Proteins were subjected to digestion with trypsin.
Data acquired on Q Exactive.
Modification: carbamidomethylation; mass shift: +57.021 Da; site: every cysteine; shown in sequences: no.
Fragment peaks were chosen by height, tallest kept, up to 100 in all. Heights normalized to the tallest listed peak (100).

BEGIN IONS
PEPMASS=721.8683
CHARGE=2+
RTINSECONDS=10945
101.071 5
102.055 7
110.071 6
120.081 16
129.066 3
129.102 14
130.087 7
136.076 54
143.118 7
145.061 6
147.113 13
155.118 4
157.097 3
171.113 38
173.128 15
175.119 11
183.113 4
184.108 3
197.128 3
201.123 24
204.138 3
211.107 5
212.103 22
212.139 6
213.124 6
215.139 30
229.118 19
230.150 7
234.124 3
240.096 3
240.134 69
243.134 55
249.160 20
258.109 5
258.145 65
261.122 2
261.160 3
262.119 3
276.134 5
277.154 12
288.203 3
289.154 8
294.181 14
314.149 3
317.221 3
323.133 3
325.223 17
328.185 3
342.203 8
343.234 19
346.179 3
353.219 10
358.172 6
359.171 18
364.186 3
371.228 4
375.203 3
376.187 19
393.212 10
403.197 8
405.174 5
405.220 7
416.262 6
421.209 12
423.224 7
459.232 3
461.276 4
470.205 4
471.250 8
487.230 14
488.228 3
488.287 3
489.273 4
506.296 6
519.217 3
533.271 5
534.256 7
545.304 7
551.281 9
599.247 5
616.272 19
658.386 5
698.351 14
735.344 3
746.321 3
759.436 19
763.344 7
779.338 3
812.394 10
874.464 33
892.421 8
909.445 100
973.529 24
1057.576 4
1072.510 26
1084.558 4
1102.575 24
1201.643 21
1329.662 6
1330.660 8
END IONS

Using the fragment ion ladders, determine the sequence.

A precursor at m/z 721.8683 with charge 2+ means a neutral mass of 1441.722 Da.

The y series is read from the C-terminus and starts from water plus a proton (19.018):
y1 147.113: +128.095 = K
y2 294.181: +147.068 = F
y3 423.224: +129.043 = E
y4 551.281: +128.057 = Q
y5 698.351: +147.070 = F
y6 812.394: +114.043 = N
y7 909.445: +97.051 = P
y8 1072.510: +163.065 = Y
Last y -> MH+ (whole peptide): 370.22 = a gap, not read here

The b series is read from the N-terminus and starts from a proton (1.007):
b2 171.113: +170.106 = a gap that may be A + V, or G + L/I (this step gives no order)
b3 258.145: +87.032 = S
b4 371.228: +113.083 = L/I

Partial sequence: {170.106}SLYPNFQEFK. Leu and Ile weigh the same, so both are written L.

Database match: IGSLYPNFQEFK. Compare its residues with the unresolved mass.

The gap of 170.106 is IG, calculated 170.106.
Its calculated mass is 1441.724 Da, and the precursor gives 1441.722.

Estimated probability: 99%
Peaks accounted for: {"909.445": "y7", "240.134": "b3-H2O", "258.145": "b3", "136.076": "immonium Y", "171.113": "b2", "1072.510": "y8", "201.123": "int. SL", "212.103": "int. PN", "616.272": "int. PNFQE", "343.234": "a4", "359.171": "int. PNF", "120.081": "immonium F", "173.128": "int. SL-CO", "294.181": "y2", "487.230": "int. PNFQ", "129.102": "y1-H2O", "698.351": "y5", "147.113": "y1", "277.154": "y2-NH3", "421.209": "int. GSLY", "812.394": "y6", "353.219": "b4-H2O", "551.281": "y4", "892.421": "y7-NH3", "230.150": "a3", "102.055": "immonium E", "130.087": "y1-NH3", "423.224": "y3", "143.118": "a2", "534.256": "y4-NH3", "763.344": "int. PNFQEF", "145.061": "int. GS", "258.109": "int. QE", "533.271": "y4-H2O", "101.071": "immonium Q", "276.134": "int. FQ", "405.174": "int. FQE", "183.113": "int. SL-H2O", "371.228": "b4", "519.217": "int. NFQE", "184.108": "int. PN-CO", "262.119": "int. NF", "240.096": "int. QE-H2O", "364.186": "int. SLY", "234.124": "int. NF-CO", "346.179": "int. SLY-H2O", "261.122": "int. YP"}